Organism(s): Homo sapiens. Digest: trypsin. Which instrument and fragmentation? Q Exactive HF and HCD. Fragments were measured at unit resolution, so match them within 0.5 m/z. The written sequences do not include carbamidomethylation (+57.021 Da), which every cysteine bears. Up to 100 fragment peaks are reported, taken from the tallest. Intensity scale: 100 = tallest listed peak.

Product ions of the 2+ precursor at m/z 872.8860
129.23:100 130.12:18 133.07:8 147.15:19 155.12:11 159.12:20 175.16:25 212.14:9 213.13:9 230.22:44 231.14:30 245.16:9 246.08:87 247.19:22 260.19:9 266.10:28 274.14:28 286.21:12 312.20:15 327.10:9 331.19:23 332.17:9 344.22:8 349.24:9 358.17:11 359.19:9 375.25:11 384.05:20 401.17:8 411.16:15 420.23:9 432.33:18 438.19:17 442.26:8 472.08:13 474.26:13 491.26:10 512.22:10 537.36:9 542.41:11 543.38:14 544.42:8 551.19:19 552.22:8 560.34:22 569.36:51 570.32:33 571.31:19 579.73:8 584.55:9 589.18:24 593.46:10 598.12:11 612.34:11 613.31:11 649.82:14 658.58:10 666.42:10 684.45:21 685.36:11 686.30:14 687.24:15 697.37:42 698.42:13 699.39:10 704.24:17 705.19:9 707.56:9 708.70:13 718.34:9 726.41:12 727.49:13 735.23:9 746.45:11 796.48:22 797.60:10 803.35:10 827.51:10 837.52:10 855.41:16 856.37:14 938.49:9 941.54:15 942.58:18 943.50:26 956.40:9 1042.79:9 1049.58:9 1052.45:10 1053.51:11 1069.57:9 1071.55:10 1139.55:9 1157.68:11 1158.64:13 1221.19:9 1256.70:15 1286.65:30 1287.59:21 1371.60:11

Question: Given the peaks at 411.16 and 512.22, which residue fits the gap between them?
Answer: gap=101.06; residue=threonine (T); residue mass=101.05

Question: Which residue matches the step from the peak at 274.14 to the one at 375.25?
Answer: The gap is 101.11, which matches threonine (T), residue mass 101.05.

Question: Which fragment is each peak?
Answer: 175.16 y1 +R, 312.20 y2 +H, 411.16 y3 +V, 512.22 y4 +T, 569.36 y5 +G, 684.45 y6 +D, 941.54 y8 +QE, 1069.57 y9 +Q, 274.14 b2 +CI, 375.25 b3 +T, 666.42 y6-H2O, 472.08 b4-H2O, 133.07 a1, 246.08 a2, 159.12 Imm-W, 685.36 y6 isotope

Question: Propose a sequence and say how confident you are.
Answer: CITDWQQEDGTVHR
Probability correct: 0.99
Other candidates: none

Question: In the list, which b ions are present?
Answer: b2 and b3.

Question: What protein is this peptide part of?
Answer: Interleukin-6 receptor subunit beta (IL6ST, P40189), residues 466 to 479.